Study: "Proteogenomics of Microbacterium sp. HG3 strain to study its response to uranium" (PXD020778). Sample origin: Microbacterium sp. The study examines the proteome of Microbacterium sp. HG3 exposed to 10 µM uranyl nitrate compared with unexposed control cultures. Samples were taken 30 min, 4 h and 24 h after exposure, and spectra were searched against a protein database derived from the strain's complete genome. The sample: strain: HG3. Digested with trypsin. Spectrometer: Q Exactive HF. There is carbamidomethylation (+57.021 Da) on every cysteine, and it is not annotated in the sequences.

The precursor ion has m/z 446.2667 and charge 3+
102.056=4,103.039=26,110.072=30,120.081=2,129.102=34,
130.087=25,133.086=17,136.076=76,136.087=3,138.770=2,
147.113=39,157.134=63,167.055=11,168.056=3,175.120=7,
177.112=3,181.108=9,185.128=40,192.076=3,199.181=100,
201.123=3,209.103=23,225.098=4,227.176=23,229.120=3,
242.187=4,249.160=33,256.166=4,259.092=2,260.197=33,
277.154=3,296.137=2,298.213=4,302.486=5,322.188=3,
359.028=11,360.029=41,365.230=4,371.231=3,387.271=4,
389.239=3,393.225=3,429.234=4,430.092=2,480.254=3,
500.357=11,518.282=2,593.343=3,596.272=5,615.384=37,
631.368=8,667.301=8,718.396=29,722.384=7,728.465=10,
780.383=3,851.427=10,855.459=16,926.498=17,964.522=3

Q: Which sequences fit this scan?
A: LLAIAHSLEELK
Assignment confidence: 0.99
Also possible: none close

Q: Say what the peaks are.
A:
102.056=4 immonium E,103.039=26 unknown,110.072=30 immonium H,120.081=2 unknown,129.102=34 y1-H2O,
130.087=25 y1-NH3,133.086=17 unknown,136.076=76 unknown,136.087=3 unknown,138.770=2 unknown,
147.113=39 y1,157.134=63 unknown,167.055=11 unknown,168.056=3 unknown,175.120=7 unknown,
177.112=3 unknown,181.108=9 unknown,185.128=40 unknown,192.076=3 unknown,199.181=100 a2,
201.123=3 unknown,209.103=23 unknown,225.098=4 unknown,227.176=23 b2,229.120=3 unknown,
242.187=4 y2-H2O,249.160=33 unknown,256.166=4 int AIA,259.092=2 unknown,260.197=33 y2,
277.154=3 unknown,296.137=2 int AHS,298.213=4 b3,302.486=5 unknown,322.188=3 int IAH,
359.028=11 unknown,360.029=41 unknown,365.230=4 unknown,371.231=3 y3-H2O,387.271=4 unknown,
389.239=3 y3,393.225=3 int AIAH,429.234=4 unknown,430.092=2 unknown,480.254=3 unknown,
500.357=11 unknown,518.282=2 y4,593.343=3 unknown,596.272=5 unknown,615.384=37 unknown,
631.368=8 y5,667.301=8 unknown,718.396=29 y6,722.384=7 unknown,728.465=10 unknown,
780.383=3 unknown,851.427=10 unknown,855.459=16 y7,926.498=17 y8,964.522=3 unknown
Likely interfering peptide: YLDLIVR/2 at m/z 446.27, with y1 175.120, b2 277.154, y3 387.271, y4 500.357, y5 615.384, y6 728.465